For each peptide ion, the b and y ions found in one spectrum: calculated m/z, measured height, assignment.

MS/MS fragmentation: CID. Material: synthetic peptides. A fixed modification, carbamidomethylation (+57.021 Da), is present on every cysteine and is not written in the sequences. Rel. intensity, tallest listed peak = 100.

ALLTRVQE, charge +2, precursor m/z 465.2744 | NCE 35
148.060:13 <y1>
185.128:42 <b2>
276.119:14 <y2>
298.213:17 <b3>
373.214:59 <y6^2+>
375.187:13 <y3>
391.748:24 <b7^2+>
399.260:12 <b4>
429.756:6 <y7^2+>
531.289:14 <y4>
555.361:18 <b5>
632.336:60 <y5>
654.430:36 <b6>
745.420:100 <y6>
782.488:43 <b7>

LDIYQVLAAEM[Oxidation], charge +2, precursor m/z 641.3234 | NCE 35
229.118:3 <b2>
295.096:12 <y2>
342.202:5 <b3>
366.133:30 <y3>
437.170:72 <y4>
505.266:12 <b4>
550.254:100 <y5>
633.324:41 <b5>
649.323:13 <y6>
732.393:87 <b6>
777.381:13 <y7>
845.477:92 <b7>
916.514:54 <b8>
940.444:9 <y8>
987.551:19 <b9>
1053.529:3 <y9>
1116.594:8 <b10>
1168.555:3 <y10>

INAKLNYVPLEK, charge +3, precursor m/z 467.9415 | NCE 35
243.650:11 <y4^2+>
270.679:1 <b5^2+>
276.155:1 <y2>
293.184:4 <y5^2+>
327.700:4 <b6^2+>
374.716:3 <y6^2+>
389.239:1 <y3>
409.232:12 <b7^2+>
427.266:4 <b4>
431.737:3 <y7^2+>
458.766:14 <b8^2+>
486.292:100 <y4>
488.279:4 <y8^2+>
540.350:4 <b5>
585.361:14 <y5>
587.845:2 <y10^2+>
628.356:1 <b11^2+>
644.867:13 <y11^2+>
654.393:4 <b6>
748.424:7 <y6>
817.457:8 <b7>
916.525:2 <b8>

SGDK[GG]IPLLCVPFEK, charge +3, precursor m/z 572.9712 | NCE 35
260.088:4 <b3>
260.642:4 <y4^2+>
310.176:2 <y5^2+>
356.685:11 <b6^2+>
390.191:19 <y6^2+>
413.227:10 <b7^2+>
423.224:1 <y3>
446.733:19 <y7^2+>
469.769:28 <b8^2+>
502.226:7 <b4>
503.276:4 <y8^2+>
520.277:32 <y4>
549.784:25 <b9^2+>
551.802:100 <y9^2+>
599.318:12 <b10^2+>
608.344:5 <y10^2+>
615.310:48 <b5>
619.345:21 <y5>
712.362:3 <b6>
721.379:2 <b12^2+>
729.413:8 <y11^2+>
779.376:44 <y6>
785.900:8 <b13^2+>
786.926:16 <y12^2+>
815.437:2 <y13^2+>
825.446:16 <b7>
892.460:12 <y7>
938.531:6 <b8>
1005.544:1 <y8>